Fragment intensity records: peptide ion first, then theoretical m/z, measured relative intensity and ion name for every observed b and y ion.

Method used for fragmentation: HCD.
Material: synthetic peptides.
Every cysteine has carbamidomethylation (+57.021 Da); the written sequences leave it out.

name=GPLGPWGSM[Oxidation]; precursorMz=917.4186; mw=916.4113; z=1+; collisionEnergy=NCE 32
Product m/z    intensity      annotation
155.081        0.26           b2
166.053        0.48           y1
253.085        0.08           y2
310.107        0.11           y3
325.187        0.18           b4
422.240        0.07           b5
496.186        0.19           y4
593.239        1.00           y5
608.319        0.50           b6
650.260        0.73           y6
665.341        0.24           b7
752.373        0.16           b8
763.344        0.08           y7

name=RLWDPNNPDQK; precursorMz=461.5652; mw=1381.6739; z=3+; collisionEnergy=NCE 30
Product m/z    intensity      annotation
147.113        0.07           y1
228.640        0.01           b3²⁺
244.129        0.10           y4²⁺
270.192        0.09           b2
275.171        0.18           y2
334.679        0.02           b5²⁺
390.198        0.06           y3
406.698        0.04           y7²⁺
448.722        0.02           b7²⁺
456.272        0.07           b3
487.251        0.40           y4
571.299        1.00           b4
601.294        0.12           y5
668.352        0.12           b5
715.337        0.05           y6
782.394        0.25           b6
812.390        0.03           y7
896.437        0.04           b7

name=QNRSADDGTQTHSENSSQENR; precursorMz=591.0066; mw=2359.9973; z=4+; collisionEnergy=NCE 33
Product m/z    intensity      annotation
175.119        0.08           y1
243.625        0.04           b4²⁺
273.635        0.05           y4²⁺
279.143        0.04           b5²⁺
289.162        0.34           y2
317.151        0.05           y5²⁺
336.657        0.04           b6²⁺
394.170        0.06           b7²⁺
418.204        0.68           y3
422.681        0.06           b8²⁺
473.205        0.05           b9²⁺
486.242        0.03           b4
537.234        0.03           b10²⁺
546.263        1.00           y4
547.900        0.04           b15³⁺
557.279        0.12           b5
576.910        0.08           b16³⁺
594.255        0.16           y10²⁺
633.295        0.50           y5
644.779        0.16           y11²⁺
656.287        0.13           b12²⁺
672.306        0.13           b6
699.803        0.18           b13²⁺
706.973        0.05           y19³⁺
708.809        0.11           y12²⁺
720.327        0.22           y6
744.987        0.19           y20³⁺
759.332        0.14           y13²⁺
764.325        0.14           b14²⁺
787.333        0.12           b7
787.843        0.29           y14²⁺
821.346        0.20           b15²⁺
834.370        0.21           y7
844.354        0.10           b8
845.357        0.27           y15²⁺
864.862        0.08           b16²⁺
902.870        0.08           y16²⁺
908.378        0.04           b17²⁺
945.402        0.04           b9
963.413        0.11           y8
1050.445       0.24           y9
1187.504       0.07           y10

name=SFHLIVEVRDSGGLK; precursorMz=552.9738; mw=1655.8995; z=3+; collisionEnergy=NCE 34
Product m/z    intensity      annotation
147.113        0.62           y1
235.108        0.14           b2
260.197        0.11           y2
372.167        0.58           b3
416.238        0.51           y8²⁺
461.272        0.16           y5
485.251        0.23           b4
530.293        0.26           y10²⁺
576.299        0.06           y6
586.835        0.60           y11²⁺
598.335        0.09           b5
598.825        0.04           b10²⁺
643.377        1.00           y12²⁺
670.852        0.04           b12²⁺
699.362        0.16           b13²⁺
711.907        0.33           y13²⁺
732.400        0.04           y7
755.904        0.08           b14²⁺
831.468        0.06           y8
960.511        0.08           y9
1059.579       0.17           y10
1172.663       0.12           y11
1397.717       0.05           b13

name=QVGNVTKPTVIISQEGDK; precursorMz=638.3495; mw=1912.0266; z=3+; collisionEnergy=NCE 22
Product m/z    intensity      annotation
147.113        0.01           y1
228.134        0.16           b2
319.161        0.02           y3
332.151        0.02           y6²⁺
388.693        0.13           y7²⁺
445.235        0.15           y8²⁺
448.204        0.05           y4
494.769        0.02           y9²⁺
512.793        0.03           b10²⁺
569.335        0.11           b11²⁺
576.262        0.09           y5
593.819        0.15           y11²⁺
599.315        0.02           b6
625.877        0.02           b12²⁺
657.867        0.03           y12²⁺
663.294        0.51           y6
708.391        0.25           y13²⁺
727.410        0.02           b7
757.925        0.08           y14²⁺
776.378        0.58           y7
814.946        0.03           y15²⁺
843.457        1.00           y16²⁺
889.463        0.17           y8
892.991        0.08           y17²⁺
988.531        0.03           y9
1137.663       0.02           b11
1186.631       0.08           y11

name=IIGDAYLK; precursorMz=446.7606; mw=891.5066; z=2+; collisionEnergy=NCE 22
Product m/z    intensity      annotation
147.113        0.01           y1
227.175        0.21           b2
260.197        0.01           y2
284.197        0.01           b3
390.219        0.02           y7²⁺
399.224        0.01           b4
423.260        0.01           y3
470.261        0.01           b5
494.297        0.04           y4
609.324        0.01           y5
633.324        0.01           b6
666.346        1.00           y6
746.408        0.01           b7
779.430        0.20           y7